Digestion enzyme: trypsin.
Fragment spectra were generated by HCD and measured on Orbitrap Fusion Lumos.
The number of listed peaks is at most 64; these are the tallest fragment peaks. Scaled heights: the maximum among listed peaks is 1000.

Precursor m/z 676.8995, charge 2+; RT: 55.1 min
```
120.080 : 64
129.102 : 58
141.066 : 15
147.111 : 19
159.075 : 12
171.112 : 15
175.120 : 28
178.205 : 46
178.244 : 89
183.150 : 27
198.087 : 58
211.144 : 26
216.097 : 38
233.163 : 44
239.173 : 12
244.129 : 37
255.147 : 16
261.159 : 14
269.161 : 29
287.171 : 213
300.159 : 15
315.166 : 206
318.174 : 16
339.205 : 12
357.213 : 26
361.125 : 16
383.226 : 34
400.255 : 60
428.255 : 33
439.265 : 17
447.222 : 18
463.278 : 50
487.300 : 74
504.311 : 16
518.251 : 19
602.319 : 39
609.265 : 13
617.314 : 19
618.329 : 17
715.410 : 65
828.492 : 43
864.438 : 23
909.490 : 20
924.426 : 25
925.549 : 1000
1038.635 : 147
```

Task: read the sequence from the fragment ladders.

Precursor at m/z 676.8995 and 2+, hence neutral mass 1351.784 Da.

y ladder, starting at 19.018 for water plus a proton, read from the C-terminus:
y1 175.120: +156.102 = R
y 487.300: +312.180 = an unassigned stretch
y 602.319: +115.019 = D
y 715.410: +113.091 = L/I
y 828.492: +113.082 = L/I
y 925.549: +97.057 = P
y 1038.635: +113.086 = L/I
MH+ exceeds the last y ion by 314.16, corresponding to a gap (could be K + W, or Q + W, in either order)

b series, N-terminal residue first, counted from a proton (1.007):
b2 159.075: +158.068 = a gap (could be A + S, or G + T, in either order)
b3 216.097: +57.022 = G
b4 315.166: +99.069 = V
b5 428.255: +113.089 = L/I

Sequence with mass gaps: (158.068 Da)GVLPLLD(312.180 Da)R. L = Leu or Ile.

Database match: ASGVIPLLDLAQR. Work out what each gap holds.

AS accounts for the 158.068 gap (calc. 158.069).
LAQ accounts for the 312.180 gap (calc. 312.180).
The peptide's calculated mass is 1351.782 Da.

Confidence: 99%
Interpreted peaks: {"y1": 175.120, "y4": 487.300, "y5": 602.319, "y6": 715.410, "y7": 828.492, "y8": 925.549, "y8++": 463.278, "y9": 1038.635, "b2": 159.075, "b3": 216.097, "b4": 315.166, "b5": 428.255, "b2-H2O": 141.066, "b3-H2O": 198.087, "a4": 287.171, "a5": 400.255, "IP-CO internal": 183.150, "IP internal": 211.144, "SGV internal": 244.129, "SGVI internal": 357.213}